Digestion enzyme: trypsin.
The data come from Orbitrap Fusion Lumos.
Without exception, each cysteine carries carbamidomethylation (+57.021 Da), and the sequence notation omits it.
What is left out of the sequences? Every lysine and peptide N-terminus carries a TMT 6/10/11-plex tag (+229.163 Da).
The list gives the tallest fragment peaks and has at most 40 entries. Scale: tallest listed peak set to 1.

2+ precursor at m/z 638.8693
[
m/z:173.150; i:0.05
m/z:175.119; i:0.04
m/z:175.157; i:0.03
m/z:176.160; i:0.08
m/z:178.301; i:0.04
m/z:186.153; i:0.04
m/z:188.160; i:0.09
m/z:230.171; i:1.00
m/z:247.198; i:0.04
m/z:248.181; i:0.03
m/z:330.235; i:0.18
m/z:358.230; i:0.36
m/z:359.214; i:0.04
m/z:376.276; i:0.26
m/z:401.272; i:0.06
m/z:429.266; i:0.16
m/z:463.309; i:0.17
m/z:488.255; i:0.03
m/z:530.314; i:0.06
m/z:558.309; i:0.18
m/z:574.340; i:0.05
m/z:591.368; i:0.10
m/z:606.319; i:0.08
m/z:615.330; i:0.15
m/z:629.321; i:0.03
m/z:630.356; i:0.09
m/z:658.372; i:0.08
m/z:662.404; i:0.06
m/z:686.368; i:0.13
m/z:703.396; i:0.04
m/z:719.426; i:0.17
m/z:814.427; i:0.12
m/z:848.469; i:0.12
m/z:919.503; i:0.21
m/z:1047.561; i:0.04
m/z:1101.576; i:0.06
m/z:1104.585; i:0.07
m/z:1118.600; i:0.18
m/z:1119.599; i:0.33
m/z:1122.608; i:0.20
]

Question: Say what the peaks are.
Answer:
| m/z | ion |
|---|---|
| 230.171 | whole tag |
| 330.235 | a(1) |
| 358.230 | b(1) |
| 376.276 | y(1) |
| 401.272 | a(2) |
| 429.266 | b(2) |
| 463.309 | y(2) |
| 530.314 | a(3) |
| 558.309 | b(3) |
| 574.340 | y(3)-NH3 |
| 591.368 | y(3) |
| 615.330 | b(4) |
| 630.356 | p-NH3^2 |
| 658.372 | a(5) |
| 662.404 | y(4) |
| 686.368 | b(5) |
| 719.426 | y(5) |
| 814.427 | b(6) |
| 848.469 | y(6) |
| 919.503 | y(7) |

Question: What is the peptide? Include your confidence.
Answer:
1. QAEGAQSK (secure)

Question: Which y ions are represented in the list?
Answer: y1, y2, y3, y4, y5, y6 and y7.

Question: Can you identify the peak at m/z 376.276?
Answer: The identity of the m/z 376.276 peak is y(1): the last residue (K), charge 1+.